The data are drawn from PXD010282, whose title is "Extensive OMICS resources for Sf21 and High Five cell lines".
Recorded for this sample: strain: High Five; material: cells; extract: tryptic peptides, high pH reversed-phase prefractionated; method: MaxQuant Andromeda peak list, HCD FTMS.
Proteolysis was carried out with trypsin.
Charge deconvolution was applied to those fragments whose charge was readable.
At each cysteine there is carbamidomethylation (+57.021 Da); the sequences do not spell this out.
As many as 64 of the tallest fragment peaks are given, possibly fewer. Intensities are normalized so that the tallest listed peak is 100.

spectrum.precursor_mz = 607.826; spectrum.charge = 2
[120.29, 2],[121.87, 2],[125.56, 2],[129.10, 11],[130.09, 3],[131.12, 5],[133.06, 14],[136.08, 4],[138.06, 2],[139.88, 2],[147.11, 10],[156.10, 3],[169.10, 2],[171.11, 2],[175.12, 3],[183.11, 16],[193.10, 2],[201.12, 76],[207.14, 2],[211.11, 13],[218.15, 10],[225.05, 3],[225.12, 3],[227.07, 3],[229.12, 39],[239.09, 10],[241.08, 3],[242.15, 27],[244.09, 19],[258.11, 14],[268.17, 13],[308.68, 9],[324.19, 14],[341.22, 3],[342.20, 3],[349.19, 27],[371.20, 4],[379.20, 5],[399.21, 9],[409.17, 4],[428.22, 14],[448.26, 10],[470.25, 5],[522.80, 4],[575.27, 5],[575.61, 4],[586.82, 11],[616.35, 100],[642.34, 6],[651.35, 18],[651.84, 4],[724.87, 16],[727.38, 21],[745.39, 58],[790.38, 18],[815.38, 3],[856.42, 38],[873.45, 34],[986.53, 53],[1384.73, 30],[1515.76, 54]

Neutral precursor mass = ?
Neutral mass: 1213.637 Da; formula: (m/z − 1.00728) × 2.

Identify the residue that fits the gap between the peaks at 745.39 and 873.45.
The step is 128.06; glutamine (Q) has residue mass 128.06 and matches it.

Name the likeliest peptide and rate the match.
1. EVLQEPAVMAK, probability 99%

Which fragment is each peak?
616.35: y6
201.12: a2
745.39: y7
986.53: y9
229.12: b2
856.42: y8-NH3
873.45: y8
349.19: y3
242.15: int LQ
727.38: y7-H2O
258.11: int QE
428.22: y8-H2O²⁺
324.19: b3-H2O
211.11: b2-H2O
268.17: int PAV
129.10: y1-H2O
218.15: y2
147.11: y1
448.26: y4
308.68: y6²⁺
399.21: int PAVM
470.25: int PAVMA
371.20: int LQE
341.22: int VLQ
342.20: b3
130.09: y1-NH3
169.10: int PA
171.11: int AV

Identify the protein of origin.
Protein pelota homolog (SFRICE_015316, A0A2H1VHC0, Spodoptera frugiperda), residues 255 to 265; it is shared, with other genes numbering 2.

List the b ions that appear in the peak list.
b2 and b3.